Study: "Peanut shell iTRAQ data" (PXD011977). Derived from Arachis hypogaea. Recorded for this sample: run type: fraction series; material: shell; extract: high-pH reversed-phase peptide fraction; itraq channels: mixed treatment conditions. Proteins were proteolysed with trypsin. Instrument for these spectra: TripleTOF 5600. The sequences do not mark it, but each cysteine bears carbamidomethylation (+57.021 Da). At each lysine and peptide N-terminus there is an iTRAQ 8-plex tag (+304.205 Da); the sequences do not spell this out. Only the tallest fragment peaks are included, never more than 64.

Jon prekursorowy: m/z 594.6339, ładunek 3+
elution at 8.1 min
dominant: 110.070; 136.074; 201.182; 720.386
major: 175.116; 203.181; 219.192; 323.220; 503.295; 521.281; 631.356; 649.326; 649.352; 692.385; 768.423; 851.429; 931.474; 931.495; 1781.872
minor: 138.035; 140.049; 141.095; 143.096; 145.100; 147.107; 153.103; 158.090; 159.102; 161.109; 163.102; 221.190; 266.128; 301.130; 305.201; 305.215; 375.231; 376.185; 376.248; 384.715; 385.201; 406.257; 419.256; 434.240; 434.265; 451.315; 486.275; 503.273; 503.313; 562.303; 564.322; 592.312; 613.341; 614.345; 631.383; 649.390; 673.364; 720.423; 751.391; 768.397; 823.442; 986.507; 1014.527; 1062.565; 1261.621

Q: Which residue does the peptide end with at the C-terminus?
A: Arginine, written R.

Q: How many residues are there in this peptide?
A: Peptide length = 13 residues.

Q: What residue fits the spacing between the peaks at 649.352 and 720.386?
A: The distance between the peaks is 71.034, which fits the residue mass of alanine (A), 71.037.

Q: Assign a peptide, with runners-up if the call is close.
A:
1. ESAGAMYHQQLSR (99%)

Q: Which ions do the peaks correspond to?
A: 110.070 -> immonium H; 720.386 -> b(5); 136.074 -> immonium Y; 851.429 -> b(6); 768.423 -> y(6); 175.116 -> y(1); 521.281 -> b(2); 649.352 -> b(4); 503.295 -> y(4); 631.356 -> y(5); 931.474 -> y(7); 301.130 -> int. YH; 503.273 -> b(2)-H2O; 434.265 -> b(1); 158.090 -> y(1)-NH3; 375.231 -> y(3); 266.128 -> int. HQ; 613.341 -> y(5)-H2O; 384.715 -> y(6)²⁺; 486.275 -> y(4)-NH3; 751.391 -> y(6)-NH3; 305.215 -> cleaved tag; 564.322 -> a(3); 406.257 -> a(1); 1261.621 -> y(11)

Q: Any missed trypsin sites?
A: Count: 0.

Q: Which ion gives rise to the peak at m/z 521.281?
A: The signal at m/z 521.281 corresponds to b(2), namely the first 2 residues (ES), charge 1+.